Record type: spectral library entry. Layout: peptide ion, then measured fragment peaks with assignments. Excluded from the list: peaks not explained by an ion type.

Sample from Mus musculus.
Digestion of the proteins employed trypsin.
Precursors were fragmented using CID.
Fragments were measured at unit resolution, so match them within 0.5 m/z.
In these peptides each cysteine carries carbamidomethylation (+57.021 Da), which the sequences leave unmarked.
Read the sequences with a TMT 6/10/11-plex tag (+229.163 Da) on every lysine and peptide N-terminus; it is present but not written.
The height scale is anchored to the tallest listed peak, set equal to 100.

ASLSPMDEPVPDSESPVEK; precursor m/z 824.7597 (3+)
351.3 : 2 (y4(2+))
376.3 : 3 (y1)
394.8 : 3 (y5(2+))
505.3 : 4 (y2)
579.4 : 9 (b9(2+))
588.3 : 5 (b4)
599.8 : 9 (y9-H2O(2+))
608.9 : 100 (y9(2+))
629.0 : 13 (b10(2+))
701.4 : 16 (y4)
702.4 : 2 (y4 isotope)
706.9 : 19 (y11(2+))
778.4 : 3 (b13(2+))
788.4 : 12 (y5)
886.4 : 12 (b15(2+))
917.4 : 3 (y6)
931.3 : 2 (b7)
984.4 : 3 (b17(2+))
1060.4 : 14 (b8)
1061.5 : 5 (b8 isotope)
1216.5 : 14 (y9)
1217.5 : 5 (y9 isotope)
1256.6 : 44 (b10)
1257.7 : 12 (b10 isotope)
1684.8 : 1 (b14)
Confidence: 99%

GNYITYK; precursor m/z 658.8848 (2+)
376.1 : 50 (y1)
401.0 : 20 (b2)
539.2 : 35 (y2)
564.1 : 68 (b3)
640.2 : 93 (y3)
649.6 : 100 (prec-H2O(2+))
677.1 : 67 (b4)
753.2 : 52 (y4)
778.1 : 31 (b5)
941.3 : 19 (b6)
Confidence: 99%

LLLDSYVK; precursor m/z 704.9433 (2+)
315.2 : 7 (a1)
343.2 : 28 (b1)
376.2 : 28 (y1)
377.3 : 5 (y1 isotope)
456.2 : 34 (b2)
475.2 : 16 (y2)
569.3 : 22 (b3)
638.3 : 11 (y3)
684.2 : 100 (b4)
685.4 : 12 (b4 isotope)
695.9 : 34 (prec-H2O(2+))
725.3 : 95 (y4)
726.4 : 11 (y4 isotope)
771.3 : 14 (b5)
840.3 : 41 (y5)
906.3 : 6 (a6)
916.2 : 5 (b6-H2O)
934.4 : 19 (b6)
953.3 : 42 (y6)
954.4 : 5 (y6 isotope)
1033.4 : 25 (b7)
1066.5 : 37 (y7)
Confidence: 99%

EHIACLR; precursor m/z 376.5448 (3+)
157.0 : 2 (y1-H2O)
248.5 : 27 (b2(2+))
260.1 : 2 (y4(2+))
288.2 : 3 (y2)
305.1 : 24 (b3(2+))
316.7 : 28 (y5(2+))
331.2 : 7 (a1)
340.8 : 22 (b4(2+))
359.1 : 20 (b1)
370.5 : 13 (prec-H2O(3+))
420.7 : 4 (b5(2+))
448.1 : 35 (y3)
449.3 : 5 (y3 isotope)
496.2 : 100 (b2)
497.1 : 15 (b2 isotope)
519.1 : 85 (y4)
520.1 : 18 (y4 isotope)
632.2 : 11 (y5)
633.3 : 2 (y5 isotope)
Confidence: 99%